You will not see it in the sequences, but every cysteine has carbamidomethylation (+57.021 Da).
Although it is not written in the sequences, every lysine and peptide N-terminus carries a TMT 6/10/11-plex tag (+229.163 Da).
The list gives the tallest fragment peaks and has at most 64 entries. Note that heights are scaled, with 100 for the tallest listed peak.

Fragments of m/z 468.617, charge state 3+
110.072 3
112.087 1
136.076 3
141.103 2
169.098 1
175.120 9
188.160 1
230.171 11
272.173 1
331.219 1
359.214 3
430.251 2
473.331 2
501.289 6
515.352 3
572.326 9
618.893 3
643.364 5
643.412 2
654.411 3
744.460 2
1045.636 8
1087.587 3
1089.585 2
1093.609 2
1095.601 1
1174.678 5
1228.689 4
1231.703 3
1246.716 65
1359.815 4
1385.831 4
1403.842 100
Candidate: EAAAATQKR, 0.99
Molecular formula: C54[13C]8H108N16[15N]2O18
Calculated monoisotopic mass: 1402.8298 Da
Matched intensity: 59%
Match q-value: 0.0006
Organism: Homo sapiens
Measured neutral mass: 1402.829 Da
Order taken from the database: T6-K8
Assignments: 175.120 -> y1 | 1045.636 -> y8 | 359.214 -> b1 | 430.251 -> b2 | 501.289 -> b3 | 572.326 -> b4 | 643.364 -> b5 | 515.352 -> y2-NH3 | 643.412 -> y3-NH3 | 744.460 -> y4-NH3 | 331.219 -> a1 | 1403.842 -> precursor | 112.087 -> immonium R-NH3 | 230.171 -> intact tag

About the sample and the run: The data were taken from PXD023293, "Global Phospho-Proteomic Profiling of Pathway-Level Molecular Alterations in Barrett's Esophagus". Species sampled: Homo sapiens. Sample conditions: material: esophageal biopsy; multiplexed: Barrett's esophagus, paired adjacent normal and non-Barrett's control biopsies. Protein digestion was performed with trypsin. Instrument used: Q Exactive HF-X. Where isotope peaks gave a fragment's charge, it was converted to its singly charged m/z.